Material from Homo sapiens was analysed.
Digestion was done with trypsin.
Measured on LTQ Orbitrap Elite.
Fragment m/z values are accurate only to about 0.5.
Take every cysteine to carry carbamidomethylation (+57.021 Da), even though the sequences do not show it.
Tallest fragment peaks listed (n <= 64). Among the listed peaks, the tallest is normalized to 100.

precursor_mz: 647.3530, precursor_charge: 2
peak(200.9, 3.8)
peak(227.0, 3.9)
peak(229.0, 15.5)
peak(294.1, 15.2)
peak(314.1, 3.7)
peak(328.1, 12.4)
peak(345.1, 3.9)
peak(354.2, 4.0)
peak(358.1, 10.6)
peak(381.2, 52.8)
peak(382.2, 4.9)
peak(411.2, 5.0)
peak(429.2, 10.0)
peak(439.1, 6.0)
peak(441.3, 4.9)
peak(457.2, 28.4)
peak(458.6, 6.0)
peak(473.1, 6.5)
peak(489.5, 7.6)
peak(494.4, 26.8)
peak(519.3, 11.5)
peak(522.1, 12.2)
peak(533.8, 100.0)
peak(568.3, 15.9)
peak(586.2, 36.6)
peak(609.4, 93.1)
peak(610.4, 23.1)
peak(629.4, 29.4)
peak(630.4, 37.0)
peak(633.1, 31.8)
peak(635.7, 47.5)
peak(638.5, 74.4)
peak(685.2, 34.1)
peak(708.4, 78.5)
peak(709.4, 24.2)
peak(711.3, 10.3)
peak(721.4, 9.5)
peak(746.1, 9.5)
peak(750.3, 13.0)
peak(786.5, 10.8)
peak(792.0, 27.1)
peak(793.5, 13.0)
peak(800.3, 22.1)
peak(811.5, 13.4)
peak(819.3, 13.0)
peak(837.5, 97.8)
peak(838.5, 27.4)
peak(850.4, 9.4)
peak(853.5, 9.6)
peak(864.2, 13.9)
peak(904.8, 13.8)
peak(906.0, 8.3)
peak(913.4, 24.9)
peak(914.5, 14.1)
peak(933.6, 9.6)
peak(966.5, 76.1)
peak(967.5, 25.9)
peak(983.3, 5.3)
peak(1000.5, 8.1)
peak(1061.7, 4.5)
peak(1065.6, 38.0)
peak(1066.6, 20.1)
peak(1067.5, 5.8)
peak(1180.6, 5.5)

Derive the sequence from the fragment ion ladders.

Precursor neutral mass is 1292.691 Da (m/z 647.3530, charge state 2+).

y series, read from the C-terminus, beginning at water plus a proton (19.018):
y2 294.1: +275.1 = a gap (could be C(+57.02) + D, or F + K/Q, or K/Q + M(+15.99), in either order)
y3 381.2: +87.1 = S
y4 494.4: +113.2 = L/I
y5 609.4: +115.0 = D
y6 708.4: +99.0 = V
y7 837.5: +129.1 = E
y8 966.5: +129.0 = E
y9 1065.6: +99.1 = V
y10 1180.6: +115.0 = D
From the last y ion to the whole peptide (MH+): 113.1 = L/I

b ions read from the N-terminal end; the starting point is a proton (1.007):
b2 229.0: +228.0 = a gap (could be D + L/I, or E + V, or M + P, or N + N, in either order)
b3 328.1: +99.1 = V
b4 457.2: +129.1 = E
b5 586.2: +129.0 = E
b6 685.2: +99.0 = V
b7 800.3: +115.1 = D
b8 913.4: +113.1 = L/I
b9 1000.5: +87.1 = S
From the final b ion to the full peptide (MH+, water subtracted): 275.2 = a gap (could be C(+57.02) + D, or F + K/Q, or K/Q + M(+15.99), in either order)

The steps fix LDVEEVDLS{275.1}, where a mass stands for residues that they leave open. Mass does not tell L from I, so L stands for either.

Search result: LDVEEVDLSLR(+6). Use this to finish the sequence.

LR(+6) accounts for the 275.1 gap (calc. 275.205).
The whole peptide comes to 1292.692 Da, against 1292.691 measured.

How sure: 99%
Ions assigned: y9^2 (533.8); y7 (837.5); y5 (609.4); y6 (708.4); y8 (966.5); precursor-18^2 (638.5); y3 (381.2); y9 (1065.6); b5 (586.2); b6 (685.2); b4 (457.2); y7+i (838.5); y4 (494.4); y8+i (967.5); b8 (913.4); y6+i (709.4); y5+i (610.4); b7 (800.3); y9+i (1066.6); b5-18 (568.3); b2 (229.0); y2 (294.1); b8+i (914.5); b3 (328.1); a4 (429.2); b9 (1000.5); b4-18 (439.1); y10 (1180.6); y3+i (382.2)